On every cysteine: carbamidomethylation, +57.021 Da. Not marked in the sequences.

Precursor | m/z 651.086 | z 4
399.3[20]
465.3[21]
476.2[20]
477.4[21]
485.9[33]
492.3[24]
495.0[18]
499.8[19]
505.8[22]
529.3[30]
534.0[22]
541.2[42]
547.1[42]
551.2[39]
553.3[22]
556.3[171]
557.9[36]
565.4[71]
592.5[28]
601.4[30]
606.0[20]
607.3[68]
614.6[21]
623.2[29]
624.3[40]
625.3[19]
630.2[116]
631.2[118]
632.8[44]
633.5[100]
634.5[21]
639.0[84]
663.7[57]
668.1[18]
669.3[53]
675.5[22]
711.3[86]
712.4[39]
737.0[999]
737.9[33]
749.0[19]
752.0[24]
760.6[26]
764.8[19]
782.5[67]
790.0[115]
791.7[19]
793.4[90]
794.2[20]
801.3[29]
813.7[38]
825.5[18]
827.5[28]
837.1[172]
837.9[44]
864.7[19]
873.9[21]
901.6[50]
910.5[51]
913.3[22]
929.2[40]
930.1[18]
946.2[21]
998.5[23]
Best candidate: KFETYIFSLFDENQKPGPIAEK [very high]
Bond coverage: 7 of 21; Stretches of unproven order: K1-Y5, D11-K15, P16-K22
Fragment assignments: 556.3 is b9-H2O++, 631.2 is b15+++, 639.0 is b10++, 669.3 is b5, 711.3 is y7, 712.4 is y7 13C, 737.0 is y13++, 782.5 is b6, 793.4 is y14++, 837.1 is y15++, 910.5 is y16++, 998.5 is b8-H2O

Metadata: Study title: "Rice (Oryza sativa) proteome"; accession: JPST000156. Sample organism: Oryza sativa. Sample details: material: undifferentiated cultured cells; extract: tryptic digest. Proteins were digested with trypsin. The experiment used LTQ Orbitrap as its mass spectrometer. Fragment tolerance: 0.5 m/z.